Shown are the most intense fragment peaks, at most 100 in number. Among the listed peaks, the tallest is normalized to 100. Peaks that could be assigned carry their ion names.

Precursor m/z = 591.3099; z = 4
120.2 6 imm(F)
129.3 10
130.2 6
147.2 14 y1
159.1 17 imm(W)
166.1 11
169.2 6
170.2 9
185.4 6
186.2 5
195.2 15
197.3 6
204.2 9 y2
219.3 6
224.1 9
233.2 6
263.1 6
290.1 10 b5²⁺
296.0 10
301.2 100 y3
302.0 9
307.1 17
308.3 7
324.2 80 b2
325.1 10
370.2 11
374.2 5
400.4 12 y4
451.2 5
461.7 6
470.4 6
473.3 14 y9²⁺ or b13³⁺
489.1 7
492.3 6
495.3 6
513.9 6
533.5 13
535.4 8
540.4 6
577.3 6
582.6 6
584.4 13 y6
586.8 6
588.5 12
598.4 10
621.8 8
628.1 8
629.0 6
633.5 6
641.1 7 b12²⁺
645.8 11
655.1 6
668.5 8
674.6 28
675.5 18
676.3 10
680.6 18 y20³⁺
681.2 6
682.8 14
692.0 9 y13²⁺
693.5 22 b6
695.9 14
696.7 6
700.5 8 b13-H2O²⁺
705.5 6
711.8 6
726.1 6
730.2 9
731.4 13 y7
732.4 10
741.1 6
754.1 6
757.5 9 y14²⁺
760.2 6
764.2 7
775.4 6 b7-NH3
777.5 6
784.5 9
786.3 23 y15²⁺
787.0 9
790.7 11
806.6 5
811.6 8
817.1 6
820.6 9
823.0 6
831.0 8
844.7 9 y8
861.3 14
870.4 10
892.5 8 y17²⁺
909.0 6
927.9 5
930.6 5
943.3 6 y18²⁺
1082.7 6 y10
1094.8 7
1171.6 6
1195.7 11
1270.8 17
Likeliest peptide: WHPGTNVGMGKDHTLFALVPGK
Estimated confidence: 99%
Formula: C108H164N30O28S; Monoisotopic mass: 2361.2052 Da; Bonds covered: 15 of 21; Protein: Large ribosomal subunit protein bL27 (rpmA, A9VYM7); Protein positions: 45-66; Taxon: Methylorubrum extorquens; Observed mass: 2361.210 Da

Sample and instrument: Species: Methylorubrum extorquens PA1. The sample: strain: PA1; material: bacterial cells. Digested with trypsin. MS/MS on Orbitrap Fusion, fragmentation by HCD. Fragment m/z values are accurate only to about 0.5.